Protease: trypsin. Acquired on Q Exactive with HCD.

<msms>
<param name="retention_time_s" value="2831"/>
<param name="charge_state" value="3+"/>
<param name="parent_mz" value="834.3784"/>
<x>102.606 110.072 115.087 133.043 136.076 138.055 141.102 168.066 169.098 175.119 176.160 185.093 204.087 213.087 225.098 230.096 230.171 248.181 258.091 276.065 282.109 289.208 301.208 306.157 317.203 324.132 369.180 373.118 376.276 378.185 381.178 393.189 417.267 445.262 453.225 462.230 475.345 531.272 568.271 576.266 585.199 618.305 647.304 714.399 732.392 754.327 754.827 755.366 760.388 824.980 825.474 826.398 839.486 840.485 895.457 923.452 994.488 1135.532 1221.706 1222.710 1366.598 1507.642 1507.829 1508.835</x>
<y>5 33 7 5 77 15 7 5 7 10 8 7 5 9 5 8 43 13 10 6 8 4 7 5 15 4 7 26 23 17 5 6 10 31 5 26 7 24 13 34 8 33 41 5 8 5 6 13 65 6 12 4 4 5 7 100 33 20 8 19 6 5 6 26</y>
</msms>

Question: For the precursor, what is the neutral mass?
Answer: The expression (m/z − 1.00728) × 3 evaluates to 2500.113 Da.

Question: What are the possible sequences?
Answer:
#1 [TMT6plex]-AC[Carbamidomethyl]DALYAPC[Carbamidomethyl]DPDPAHSPVC[Carbamidomethyl]R - 99%

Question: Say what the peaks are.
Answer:
110.072: immonium H
133.043: immonium C(cam)
136.076: immonium Y
141.102: int. AP-28
169.098: int. AP
175.119: y1
185.093: int. SP
213.087: int. DP
225.098: int. HS
230.096: int. PC[Carbamidomethyl]-28
230.171: whole tag
258.091: int. PC[Carbamidomethyl]
276.065: int. C[Carbamidomethyl]D
301.208: b1
306.157: int. PAH
369.180: y6-18(2+)
373.118: int. PC[Carbamidomethyl]D
378.185: y6(2+)
381.178: int. PDPA
393.189: int. PAHS
453.225: y8-18(2+)
462.230: y8(2+)
531.272: y4
568.271: y10(2+)
576.266: b3
585.199: int. PC[Carbamidomethyl]DPD
618.305: y5
647.304: b4
732.392: a5
754.327: y13(2+)
754.827: y13(2+) iso1
755.366: y6
760.388: b5
826.398: y7
895.457: a6
923.452: b6
994.488: b7
1135.532: y10
1366.598: b10
1507.642: y13

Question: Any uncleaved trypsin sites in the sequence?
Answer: Zero missed sites.